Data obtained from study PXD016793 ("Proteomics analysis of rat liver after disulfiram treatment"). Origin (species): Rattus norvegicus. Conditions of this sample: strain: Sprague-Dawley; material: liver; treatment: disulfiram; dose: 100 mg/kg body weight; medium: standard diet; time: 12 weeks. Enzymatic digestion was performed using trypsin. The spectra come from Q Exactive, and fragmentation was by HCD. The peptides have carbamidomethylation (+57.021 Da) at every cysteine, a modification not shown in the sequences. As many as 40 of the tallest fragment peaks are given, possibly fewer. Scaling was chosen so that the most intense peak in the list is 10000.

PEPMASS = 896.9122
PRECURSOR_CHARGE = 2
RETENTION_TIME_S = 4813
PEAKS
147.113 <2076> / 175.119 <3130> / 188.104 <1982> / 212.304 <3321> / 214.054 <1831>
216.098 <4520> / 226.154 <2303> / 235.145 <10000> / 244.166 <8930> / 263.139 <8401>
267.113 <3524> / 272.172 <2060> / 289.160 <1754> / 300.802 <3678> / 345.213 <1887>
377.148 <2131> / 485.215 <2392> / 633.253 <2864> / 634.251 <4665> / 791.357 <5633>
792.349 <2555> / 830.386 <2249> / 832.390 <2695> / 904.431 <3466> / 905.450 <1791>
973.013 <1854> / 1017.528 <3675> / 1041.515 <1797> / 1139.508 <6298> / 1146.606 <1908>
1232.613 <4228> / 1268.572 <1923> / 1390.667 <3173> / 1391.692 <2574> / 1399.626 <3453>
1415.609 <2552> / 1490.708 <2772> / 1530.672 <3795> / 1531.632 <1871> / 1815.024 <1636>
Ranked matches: {"VYMGGEDYEKEFTPK": "90%"}
PTMs: none; Molecular formula: C81H117N17O27S; Calculated monoisotopic mass: 1791.8026 Da; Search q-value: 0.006
Assigned peaks:
147.11: y1
226.15: y2-H2O
235.15: a2
244.17: y2
263.14: b2
345.21: y3
1041.52: y8
1268.57: y10-NH3
1399.63: y12
1530.67: y13
1531.63: b13-H2O